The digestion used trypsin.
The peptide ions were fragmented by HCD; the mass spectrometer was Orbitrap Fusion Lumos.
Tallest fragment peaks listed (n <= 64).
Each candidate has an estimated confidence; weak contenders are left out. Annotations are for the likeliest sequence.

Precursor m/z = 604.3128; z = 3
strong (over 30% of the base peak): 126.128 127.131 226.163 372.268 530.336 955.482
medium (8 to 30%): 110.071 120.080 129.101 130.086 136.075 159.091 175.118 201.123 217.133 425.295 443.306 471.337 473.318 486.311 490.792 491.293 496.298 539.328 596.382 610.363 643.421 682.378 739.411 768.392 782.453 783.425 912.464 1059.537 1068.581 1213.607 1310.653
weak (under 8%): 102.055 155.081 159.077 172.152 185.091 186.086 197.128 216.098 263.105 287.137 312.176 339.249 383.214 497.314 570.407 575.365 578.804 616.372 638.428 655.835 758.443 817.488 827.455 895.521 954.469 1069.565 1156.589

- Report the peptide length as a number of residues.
  17 residues.

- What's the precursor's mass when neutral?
  1809.917 Da, which is the difference m/z − 1.00728 multiplied by 3.

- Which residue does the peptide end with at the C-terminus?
  Arginine, written R.

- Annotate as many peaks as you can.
  - y_1, 175.118
- y_2, 312.176
- y_3, 383.214
- y_4, 496.298
- y_5, 682.378
- y_6, 783.425
- y_7, 912.464
- y_8, 1059.537
- y_9, 1156.589
- y_9^2, 578.804
- y_10, 1213.607
- y_11, 1310.653
- y_11^2, 655.835
- b_2-H2O, 185.091
- internal GGA, 186.086
- internal TGG, 216.098
- internal TGGA, 287.137
- Imm-E, 102.055
- Imm-H, 110.071
- Imm-F, 120.080
- Imm-W, 159.091

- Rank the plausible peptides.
  TTGGAIPGPFETWLAHR (0.99)

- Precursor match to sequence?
  Using the theoretical m/z of 604.3127, one obtains an error of +0.2 ppm.

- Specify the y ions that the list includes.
  y1, y2, y3, y4, y5, y6, y7, y8, y9, y10 and y11.

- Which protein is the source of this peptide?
  Cystathionine gamma-lyase (KCV87_25940, A0AA45L4B3), residues 233 to 249.